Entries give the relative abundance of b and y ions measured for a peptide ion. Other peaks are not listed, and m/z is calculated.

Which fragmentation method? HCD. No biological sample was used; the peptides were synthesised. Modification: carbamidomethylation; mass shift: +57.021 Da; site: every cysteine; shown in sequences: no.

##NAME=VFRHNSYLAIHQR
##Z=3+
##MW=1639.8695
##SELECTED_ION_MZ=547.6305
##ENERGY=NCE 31
[624.358, 1000] (y5)
[371.193, 723] (b6^2+)
[452.725, 509] (b7^2+)
[440.236, 505] (y3)
[737.442, 471] (y6)
[553.320, 439] (y4)
[509.267, 407] (b8^2+)
[544.785, 321] (b9^2+)
[904.442, 192] (b7)
[771.408, 168] (y12^2+)
[220.622, 155] (y3^2+)
[327.677, 145] (b5^2+)
[303.178, 140] (y2)
[175.119, 139] (y1)
[900.505, 132] (y7)
[312.682, 123] (y5^2+)
[277.164, 114] (y4^2+)
[741.379, 112] (b6)
[369.224, 107] (y6^2+)
[1088.564, 95] (b9)
[540.304, 80] (b4)
[697.874, 68] (y11^2+)
[1017.526, 57] (b8)
[403.245, 49] (b3)
[1201.648, 49] (b10)
[654.347, 44] (b5)
[987.537, 42] (y8)
[450.756, 37] (y7^2+)
[669.857, 35] (b11^2+)
[601.327, 34] (b10^2+)
[619.823, 27] (y10^2+)
[551.294, 22] (y9^2+)
[1101.580, 20] (y9)
[494.272, 15] (y8^2+)

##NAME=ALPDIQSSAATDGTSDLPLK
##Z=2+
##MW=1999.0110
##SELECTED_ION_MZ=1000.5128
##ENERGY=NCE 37
[357.250, 1000] (y3)
[470.334, 357] (y4)
[830.462, 257] (y8)
[147.113, 247] (y1)
[1362.675, 187] (y14)
[260.197, 166] (y2)
[1117.573, 147] (y11)
[397.208, 129] (b4)
[672.393, 121] (y6)
[185.128, 117] (b2)
[1046.536, 108] (y10)
[945.489, 101] (y9)
[1188.611, 94] (y12)
[1275.643, 85] (y13)
[585.361, 54] (y5)

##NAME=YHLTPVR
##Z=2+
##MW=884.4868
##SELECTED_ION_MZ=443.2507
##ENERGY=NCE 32
[585.372, 1000] (y5)
[301.130, 674] (b2)
[361.719, 576] (y6^2+)
[472.288, 422] (y4)
[175.119, 130] (y1)
[371.240, 127] (y3)
[414.214, 111] (b3)
[722.431, 47] (y6)
[515.261, 13] (b4)
[274.187, 3] (y2)
[306.661, 2] (b5^2+)

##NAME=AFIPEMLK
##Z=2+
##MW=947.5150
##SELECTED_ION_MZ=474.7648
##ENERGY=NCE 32
[617.333, 1000] (y5)
[219.113, 561] (b2)
[730.417, 264] (y6)
[391.237, 155] (y3)
[309.170, 98] (y5^2+)
[260.197, 76] (y2)
[147.113, 70] (y1)
[520.280, 54] (y4)
[332.197, 23] (b3)
[365.712, 19] (y6^2+)
[877.485, 18] (y7)

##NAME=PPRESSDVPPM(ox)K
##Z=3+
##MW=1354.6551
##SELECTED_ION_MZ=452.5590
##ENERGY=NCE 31
[385.177, 1000] (b7^2+)
[488.254, 638] (y4)
[769.348, 533] (b7)
[629.808, 445] (y11^2+)
[434.712, 393] (b8^2+)
[868.416, 254] (b8)
[391.201, 198] (y3)
[244.631, 182] (y4^2+)
[483.238, 139] (b9^2+)
[147.113, 98] (y1)
[587.322, 88] (y5)
[294.148, 53] (y2)
[531.764, 25] (b10^2+)
[327.664, 21] (b6^2+)
[195.113, 19] (b2)
[702.349, 10] (y6)
[581.282, 9] (y10^2+)
[605.282, 7] (b11^2+)
[284.148, 7] (b5^2+)

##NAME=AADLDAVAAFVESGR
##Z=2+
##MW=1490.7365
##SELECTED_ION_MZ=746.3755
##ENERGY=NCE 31
[836.426, 1000] (y8)
[258.108, 617] (b3)
[765.389, 446] (y7)
[935.495, 392] (y9)
[1121.559, 336] (y11)
[1006.532, 287] (y10)
[694.352, 287] (y6)
[557.257, 205] (b6)
[486.219, 181] (b5)
[547.283, 157] (y5)
[448.215, 133] (y4)
[319.172, 124] (y3)
[143.081, 114] (b2)
[656.325, 94] (b7)
[371.193, 86] (b4)
[1234.643, 43] (y12)
[727.362, 43] (b8)
[232.140, 32] (y2)
[1349.670, 30] (y13)
[175.119, 28] (y1)
[798.399, 20] (b9)
[945.468, 8] (b10)
[383.198, 7] (y7^2+)

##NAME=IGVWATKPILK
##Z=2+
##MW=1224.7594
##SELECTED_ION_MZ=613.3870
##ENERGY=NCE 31
[770.513, 1000] (y7)
[956.593, 881] (y8)
[478.800, 761] (y8^2+)
[470.334, 562] (y4)
[699.476, 534] (y6)
[556.845, 459] (y10^2+)
[147.113, 316] (y1)
[171.113, 303] (b2)
[528.334, 273] (y9^2+)
[270.181, 239] (b3)
[260.197, 188] (y2)
[598.429, 153] (y5)
[456.261, 149] (b4)
[1112.683, 108] (y10)
[527.298, 105] (b5)
[966.577, 101] (b9)
[1079.661, 80] (b10)
[1055.661, 54] (y9)
[756.440, 50] (b7)
[628.345, 35] (b6)
[385.760, 32] (y7^2+)
[853.493, 31] (b8)
[373.281, 22] (y3)

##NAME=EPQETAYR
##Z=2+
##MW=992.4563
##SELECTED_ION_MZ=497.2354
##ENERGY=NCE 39
[175.119, 1000] (y1)
[510.267, 928] (y4)
[639.310, 687] (y5)
[767.368, 443] (y6)
[409.219, 443] (y3)
[338.182, 409] (y2)
[227.103, 105] (b2)

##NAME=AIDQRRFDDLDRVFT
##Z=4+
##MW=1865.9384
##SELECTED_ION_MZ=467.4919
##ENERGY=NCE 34
[501.255, 1000] (b12^3+)
[559.273, 427] (b9^2+)
[120.066, 289] (y1)
[523.271, 260] (y12^3+)
[501.759, 167] (b8^2+)
[561.613, 161] (y13^3+)
[534.278, 154] (b13^3+)
[673.328, 140] (b11^2+)
[637.330, 121] (y5)
[599.308, 95] (y14^3+)
[185.128, 60] (b2)
[583.301, 56] (b14^3+)
[522.303, 56] (y4)
[267.134, 41] (y2)
[615.815, 28] (b10^2+)
[750.414, 24] (y6)
[584.315, 21] (b5)
[370.712, 20] (b6^2+)
[865.441, 19] (y7)
[751.379, 16] (b12^2+)
[444.246, 14] (b7^2+)
[300.155, 13] (b3)
[373.184, 11] (b9^3+)
[642.323, 7] (y10^2+)
[449.221, 5] (b11^3+)

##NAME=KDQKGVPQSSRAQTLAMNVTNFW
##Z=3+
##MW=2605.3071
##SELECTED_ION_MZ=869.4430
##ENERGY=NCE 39
[205.097, 1000] (y1)
[848.460, 553] (b16^2+)
[656.373, 436] (b6)
[352.166, 330] (y2)
[500.283, 324] (b4)
[812.942, 257] (b15^2+)
[913.981, 218] (b17^2+)
[971.002, 215] (b18^2+)
[244.129, 179] (b2)
[372.188, 159] (b3)
[756.400, 145] (b14^2+)
[557.304, 96] (b5)